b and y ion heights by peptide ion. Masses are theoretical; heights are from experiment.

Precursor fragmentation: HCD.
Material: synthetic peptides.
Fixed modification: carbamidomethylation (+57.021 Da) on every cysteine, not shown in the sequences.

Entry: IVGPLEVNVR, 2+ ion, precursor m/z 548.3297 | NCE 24
175.119:2 <y1>
213.160:37 <b2>
270.181:7 <b3>
365.216:1 <y6²⁺>
367.234:1 <b4>
388.230:5 <y3>
413.743:29 <y7²⁺>
442.253:87 <y8²⁺>
480.318:1 <b5>
487.299:9 <y4>
491.788:19 <y9²⁺>
609.361:2 <b6>
616.341:13 <y5>
729.425:7 <y6>
826.478:11 <y7>
883.500:100 <y8>
982.568:6 <y9>

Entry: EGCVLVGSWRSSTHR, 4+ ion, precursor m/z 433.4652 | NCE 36
175.119:44 <y1>
187.071:2 <b2>
312.178:3 <y2>
347.102:20 <b3>
446.170:7 <b4>
462.253:2 <y12³⁺>
465.239:10 <y7²⁺>
500.258:8 <y4>
508.755:15 <y8²⁺>
537.265:100 <y9²⁺>
586.800:45 <y10²⁺>
587.290:52 <y5>
643.342:13 <y11²⁺>

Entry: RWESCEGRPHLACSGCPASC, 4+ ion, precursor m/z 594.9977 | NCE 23
179.048:75 <y1>
266.081:91 <y2>
337.118:1 <y3>
432.528:1 <b10³⁺>
434.170:13 <y4>
470.223:3 <b11³⁺>
493.902:7 <b12³⁺>
531.233:2 <b8²⁺>
547.245:4 <b13³⁺>
576.256:6 <b14³⁺>
595.263:81 <b15³⁺>
648.289:11 <b10²⁺>
648.607:100 <b16³⁺>
680.958:8 <b17³⁺>
704.637:57 <b18³⁺>
704.831:4 <b11²⁺>
733.647:23 <b19³⁺>
740.349:6 <b12²⁺>
820.364:3 <b13²⁺>
848.336:1 <b6>
863.880:1 <b14²⁺>
892.391:10 <b15²⁺>
972.407:49 <b16²⁺>
1056.451:1 <b18²⁺>

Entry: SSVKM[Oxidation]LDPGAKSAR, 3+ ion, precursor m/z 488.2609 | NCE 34
175.071:2 <b2>
175.119:2 <y1>
231.145:1 <y4²⁺>
246.156:1 <y2>
266.664:1 <y5²⁺>
274.140:1 <b3>
275.139:1 <b5²⁺>
295.174:5 <y6²⁺>
333.188:5 <y3>
343.701:100 <y7²⁺>
401.214:1 <y8²⁺>
402.235:2 <b4>
437.721:1 <b8²⁺>
457.756:1 <y9²⁺>
461.283:5 <y4>
466.231:1 <b9²⁺>
531.274:2 <y10²⁺>
532.320:5 <y5>
549.270:2 <b5>
589.342:13 <y6>
595.322:2 <y11²⁺>
644.856:1 <y12²⁺>
662.354:1 <b6>
686.394:7 <y7>
777.381:7 <b7>
801.421:1 <y8>
914.505:1 <y9>
931.455:1 <b9>
1002.492:1 <b10>
1061.541:1 <y10>

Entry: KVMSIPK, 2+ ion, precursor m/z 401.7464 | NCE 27
147.113:12 <y1>
228.171:4 <b2>
244.166:100 <y2>
280.167:1 <b5²⁺>
357.250:3 <y3>
359.211:2 <b3>
444.282:7 <y4>
446.243:2 <b4>
559.327:24 <b5>
575.322:55 <y5>
656.380:3 <b6>
674.391:48 <y6>

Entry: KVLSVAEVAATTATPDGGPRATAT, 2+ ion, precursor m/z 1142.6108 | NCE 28
341.255:14 <b3>
428.287:6 <b4>
527.355:33 <b5>
598.392:21 <b6>
616.341:8 <y6>
673.363:5 <y7>
727.435:36 <b7>
730.384:74 <y8>
826.503:75 <b8>
845.411:13 <y9>
897.540:41 <b9>
942.464:100 <y10>
968.578:37 <b10>
997.039:4 <b21²⁺>
1043.512:32 <y11>
1047.563:12 <b22²⁺>
1069.625:21 <b11>
1083.082:13 <b23²⁺>
1114.549:23 <y12>
1170.673:8 <b12>
1215.596:32 <y13>
1241.710:16 <b13>
1316.644:37 <y14>
1342.758:25 <b14>
1387.681:28 <y15>
1458.718:37 <y16>

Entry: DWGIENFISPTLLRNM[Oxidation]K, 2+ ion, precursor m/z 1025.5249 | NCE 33
147.113:2 <y1>
294.148:3 <y2>
302.114:29 <b2>
359.135:100 <b3>
408.191:5 <y3>
472.219:18 <b4>
494.784:1 <y8²⁺>
538.300:2 <y9²⁺>
564.292:11 <y4>
594.842:1 <y10²⁺>
601.262:13 <b5>
677.376:8 <y5>
715.305:8 <b6>
725.398:5 <y12²⁺>
789.919:7 <y13²⁺>
862.373:26 <b7>
874.972:7 <y15²⁺>
891.508:2 <y7>
968.011:7 <y16²⁺>
975.457:5 <b8>
988.561:51 <y8>
1062.489:2 <b9>
1075.593:71 <y9>
1188.677:31 <y10>
1335.745:11 <y11>
1449.788:12 <y12>
1578.831:11 <y13>
1642.859:1 <b14>
1748.936:1 <y15>

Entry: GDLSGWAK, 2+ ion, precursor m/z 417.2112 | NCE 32
147.113:33 <y1>
173.056:19 <b2>
218.150:29 <y2>
286.140:5 <b3>
404.229:10 <y3>
461.251:39 <y4>
548.283:100 <y5>
661.367:31 <y6>

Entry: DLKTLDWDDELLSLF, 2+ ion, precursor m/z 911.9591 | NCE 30
166.086:53 <y1>
229.118:16 <b2>
279.170:100 <y2>
366.202:20 <y3>
458.261:19 <b4>
571.345:32 <b5>
616.278:29 <b10²⁺>
686.372:72 <b6>
872.451:20 <b7>
987.478:27 <b8>
1102.505:45 <b9>
1231.548:70 <b10>
1344.632:45 <b11>

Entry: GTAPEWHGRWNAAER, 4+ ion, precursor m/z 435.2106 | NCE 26
159.076:9 <b2>
175.119:6 <y1>
366.185:3 <y9³⁺>
375.199:1 <y3>
428.211:8 <y10³⁺>
446.236:1 <y4>
451.733:1 <y7²⁺>
471.225:3 <y11³⁺>
480.244:18 <y8²⁺>
503.576:100 <y12³⁺>
521.908:2 <b14³⁺>
527.255:38 <y13³⁺>
548.773:25 <y9²⁺>
641.813:33 <y10²⁺>
706.334:26 <y11²⁺>
746.358:1 <y6>
754.861:7 <y12²⁺>

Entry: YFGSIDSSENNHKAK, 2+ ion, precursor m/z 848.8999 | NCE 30
147.113:9 <y1>
218.150:13 <y2>
311.139:30 <b2>
346.245:12 <y3>
368.160:26 <b3>
455.193:11 <b4>
483.304:11 <y4>
565.265:7 <y10²⁺>
665.323:25 <y12²⁺>
693.834:100 <y13²⁺>
767.368:51 <y14²⁺>
775.847:9 <b14²⁺>
927.464:14 <y8>
1014.496:57 <y9>
1129.523:99 <y10>
1242.607:12 <y11>
1329.639:9 <y12>
1351.555:10 <b12>
1386.661:46 <y13>

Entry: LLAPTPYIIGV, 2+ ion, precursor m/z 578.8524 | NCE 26
118.086:30 <y1>
175.108:65 <y2>
227.175:43 <b2>
288.192:46 <y3>
298.213:24 <b3>
661.392:23 <y6>
756.429:32 <b7>
869.513:100 <b8>
982.597:35 <b9>

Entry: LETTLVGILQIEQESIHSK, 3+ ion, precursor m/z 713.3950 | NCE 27
147.113:1 <y1>
234.145:9 <y2>
243.134:64 <b2>
344.182:8 <b3>
371.204:14 <y3>
445.229:7 <b4>
484.288:3 <y4>
535.777:2 <y9²⁺>
558.313:8 <b5>
571.320:11 <y5>
599.807:6 <y10²⁺>
656.349:18 <y11²⁺>
657.382:3 <b6>
700.362:7 <y6>
712.891:16 <y12²⁺>
714.403:2 <b7>
741.402:64 <y13²⁺>
790.936:67 <y14²⁺>
827.487:2 <b8>
828.421:14 <y7>
847.478:39 <y15²⁺>
898.002:30 <y16²⁺>
948.525:100 <y17²⁺>
957.464:33 <y8>
1013.047:17 <y18²⁺>
1070.548:28 <y9>
1198.606:25 <y10>
1311.690:26 <y11>
1424.774:3 <y12>
1481.796:16 <y13>